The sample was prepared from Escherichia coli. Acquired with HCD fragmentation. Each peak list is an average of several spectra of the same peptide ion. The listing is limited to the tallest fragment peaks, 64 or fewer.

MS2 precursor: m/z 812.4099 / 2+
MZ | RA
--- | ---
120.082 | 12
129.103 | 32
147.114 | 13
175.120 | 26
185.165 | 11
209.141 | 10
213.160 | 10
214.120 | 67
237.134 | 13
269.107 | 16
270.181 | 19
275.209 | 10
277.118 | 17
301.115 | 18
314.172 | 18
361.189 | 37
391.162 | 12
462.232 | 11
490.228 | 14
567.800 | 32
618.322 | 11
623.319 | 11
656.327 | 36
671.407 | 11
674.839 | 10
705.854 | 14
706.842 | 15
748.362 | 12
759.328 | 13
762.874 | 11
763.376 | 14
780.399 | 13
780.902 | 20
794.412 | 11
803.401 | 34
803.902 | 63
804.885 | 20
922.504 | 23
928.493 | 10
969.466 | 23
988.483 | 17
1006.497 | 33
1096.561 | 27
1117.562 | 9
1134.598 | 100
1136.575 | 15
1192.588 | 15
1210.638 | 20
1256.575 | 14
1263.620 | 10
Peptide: VNFEPDSAFRGEKK - 0.99
Modifications: none; Elemental formula: C72H110N20O23; Monoisotopic mass: 1622.8053 Da; Matched intensity: 53%; Cleavages seen: 7 of 13; Species: Escherichia coli; Residues whose order the peaks leave open: P5-D6, S7-E12
Peak identities: 147.114 -> y1 | 275.209 -> y2 | 922.504 -> y8 | 1134.598 -> y10 | 567.800 -> y10^2 | 1263.620 -> y11 | 705.854 -> y12^2 | 762.874 -> y13^2 | 214.120 -> b2 | 361.189 -> b3 | 490.228 -> b4 | 129.103 -> y1-18 | 1117.562 -> y10-17 | 623.319 -> y11-18^2 | 462.232 -> a4 | 803.401 -> precursor-18^2 | 803.902 -> precursor-17^2 | 277.118 -> internal FE | 391.162 -> internal NFE | 120.082 -> F immonium | 763.376 -> y13^2 isotope